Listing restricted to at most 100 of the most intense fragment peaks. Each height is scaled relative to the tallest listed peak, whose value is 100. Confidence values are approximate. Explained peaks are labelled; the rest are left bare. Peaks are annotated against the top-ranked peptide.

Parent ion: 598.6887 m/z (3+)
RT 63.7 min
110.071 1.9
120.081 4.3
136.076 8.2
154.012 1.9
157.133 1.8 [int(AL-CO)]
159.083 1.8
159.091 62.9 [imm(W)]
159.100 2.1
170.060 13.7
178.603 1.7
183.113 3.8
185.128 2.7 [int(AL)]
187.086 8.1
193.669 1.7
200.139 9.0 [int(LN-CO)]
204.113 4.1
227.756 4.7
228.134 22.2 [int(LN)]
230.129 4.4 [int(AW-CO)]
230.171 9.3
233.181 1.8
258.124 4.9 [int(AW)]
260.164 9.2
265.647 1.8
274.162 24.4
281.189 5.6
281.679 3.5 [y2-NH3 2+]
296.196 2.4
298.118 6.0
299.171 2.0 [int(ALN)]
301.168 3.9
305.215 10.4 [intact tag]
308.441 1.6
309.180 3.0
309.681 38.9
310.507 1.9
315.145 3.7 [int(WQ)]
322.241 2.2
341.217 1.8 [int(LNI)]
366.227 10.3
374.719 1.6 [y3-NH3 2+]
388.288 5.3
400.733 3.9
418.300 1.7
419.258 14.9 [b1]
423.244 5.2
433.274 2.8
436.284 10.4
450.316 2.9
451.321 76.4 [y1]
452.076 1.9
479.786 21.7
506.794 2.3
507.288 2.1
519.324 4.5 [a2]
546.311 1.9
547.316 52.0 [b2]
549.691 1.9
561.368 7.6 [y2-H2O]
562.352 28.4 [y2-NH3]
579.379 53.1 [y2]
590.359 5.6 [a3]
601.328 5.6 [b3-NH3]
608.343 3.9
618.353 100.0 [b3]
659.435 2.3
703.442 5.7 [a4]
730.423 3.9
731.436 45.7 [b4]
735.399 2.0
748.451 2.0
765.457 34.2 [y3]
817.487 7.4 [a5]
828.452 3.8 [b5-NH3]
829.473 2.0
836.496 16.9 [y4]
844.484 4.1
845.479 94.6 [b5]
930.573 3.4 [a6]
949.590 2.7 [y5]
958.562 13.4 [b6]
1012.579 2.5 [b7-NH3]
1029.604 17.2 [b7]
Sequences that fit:
1. [+304.2071]-NQALNIAWQK[+304.2071] (99%)
PTMs: a TMTpro tag on the N-terminus and a TMTpro tag on K10
Chemical formula: C69[13C]14H134N18[15N]4O21
Precursor error: -0.1 ppm
Matched intensity: 73%
Protein's organism: Homo sapiens
Measured neutral mass: 1793.044 Da
Residues the ladder does not order: none

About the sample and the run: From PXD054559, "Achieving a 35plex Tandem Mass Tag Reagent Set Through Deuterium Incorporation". Source organism: Homo sapiens. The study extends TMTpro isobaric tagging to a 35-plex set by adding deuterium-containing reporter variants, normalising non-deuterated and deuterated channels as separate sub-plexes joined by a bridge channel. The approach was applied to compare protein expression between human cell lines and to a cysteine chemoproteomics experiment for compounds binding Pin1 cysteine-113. The peptides result from digestion with trypsin. For these spectra the fragmentation method was HCD.